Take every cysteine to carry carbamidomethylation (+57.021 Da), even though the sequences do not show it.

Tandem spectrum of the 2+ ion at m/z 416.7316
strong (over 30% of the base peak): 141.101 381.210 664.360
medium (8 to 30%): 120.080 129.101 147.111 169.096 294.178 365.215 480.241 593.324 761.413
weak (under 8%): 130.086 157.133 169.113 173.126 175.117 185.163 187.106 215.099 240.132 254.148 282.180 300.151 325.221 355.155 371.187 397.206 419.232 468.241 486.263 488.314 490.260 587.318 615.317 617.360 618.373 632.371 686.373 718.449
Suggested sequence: APALDAFK, 99%
Modified residues: none
Elemental formula: C39H61N9O11
Monoisotopic mass: 831.4491 Da
Mass error: -0.5 ppm
Share of listed intensity explained: 86%
Measured neutral mass: 831.449 Da
Order not shown by the fragments: none
Fragment matches: 381.210 (y7 2+); 664.360 (y6); 141.101 (a2); 169.096 (b2); 593.324 (y5); 761.413 (y7); 147.111 (y1); 365.215 (y3); 480.241 (y4); 129.101 (y1-H2O); 294.178 (y2); 120.080 (Imm-F); 397.206 (internal PALD); 300.151 (internal ALD); 130.086 (y1-NH3); 468.241 (b5); 371.187 (internal ALDA); 240.132 (b3); 282.180 (internal PAL)

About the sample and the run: Proteolysis: trypsin. Tandem mass spectra were obtained on Orbitrap Exploris 480 by means of HCD fragmentation.